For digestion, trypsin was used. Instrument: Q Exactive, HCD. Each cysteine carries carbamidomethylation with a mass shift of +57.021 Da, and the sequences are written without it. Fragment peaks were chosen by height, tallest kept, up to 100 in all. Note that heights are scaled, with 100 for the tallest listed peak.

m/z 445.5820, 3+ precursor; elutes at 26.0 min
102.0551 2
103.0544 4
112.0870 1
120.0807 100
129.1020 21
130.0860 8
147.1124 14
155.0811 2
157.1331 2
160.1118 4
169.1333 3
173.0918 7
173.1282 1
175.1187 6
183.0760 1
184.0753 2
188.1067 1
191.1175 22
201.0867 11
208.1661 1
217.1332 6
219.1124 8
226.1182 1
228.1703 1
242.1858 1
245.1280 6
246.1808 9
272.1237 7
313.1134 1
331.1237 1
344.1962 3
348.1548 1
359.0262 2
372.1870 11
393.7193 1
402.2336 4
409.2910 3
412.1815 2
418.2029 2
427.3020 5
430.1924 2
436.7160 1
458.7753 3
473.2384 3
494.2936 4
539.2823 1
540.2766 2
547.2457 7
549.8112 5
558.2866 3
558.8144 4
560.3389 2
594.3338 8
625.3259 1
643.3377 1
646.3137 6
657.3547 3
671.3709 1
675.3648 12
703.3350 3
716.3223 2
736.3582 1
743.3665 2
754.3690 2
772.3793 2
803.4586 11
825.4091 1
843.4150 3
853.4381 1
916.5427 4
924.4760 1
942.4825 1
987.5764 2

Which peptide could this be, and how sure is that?
1) FAEALKDNTVVK | 0.99

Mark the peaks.
y(1) at 147.1124; y(2) at 246.1808; y(3)²⁺ at 173.1282; y(5) at 560.3389; y(6) at 675.3648; y(7) at 803.4586; y(7)²⁺ at 402.2336; y(8) at 916.5427; y(8)²⁺ at 458.7753; y(9) at 987.5764; y(9)²⁺ at 494.2936; y(10)²⁺ at 558.8144; y(11)²⁺ at 594.3338; b(2) at 219.1124; b(3) at 348.1548; y(1)-H2O at 129.1020; y(1)-NH3 at 130.0860; y(2)-H2O at 228.1703; y(6)-H2O at 657.3547; y(7)-NH3²⁺ at 393.7193; y(10)-H2O²⁺ at 549.8112; b(6)-NH3 at 643.3377; a(2) at 191.1175; internal AE-CO at 173.0918; internal AE-H2O at 183.0760; internal AE at 201.0867; internal LK at 242.1858; internal AEA at 272.1237; internal DNT-H2O at 313.1134; internal DNT at 331.1237; internal DNTV at 430.1924; imm(E) at 102.0551; imm(F) at 120.0807

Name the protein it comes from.
Leiomodin-2 (LMOD2, Q6P5Q4), residues 232 to 243.

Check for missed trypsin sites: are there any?
Missed cleavages: 1; C-terminal to K6.

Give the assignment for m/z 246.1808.
The peak at m/z 246.1808 is y(2): the last 2 residues (VK), charge 1+.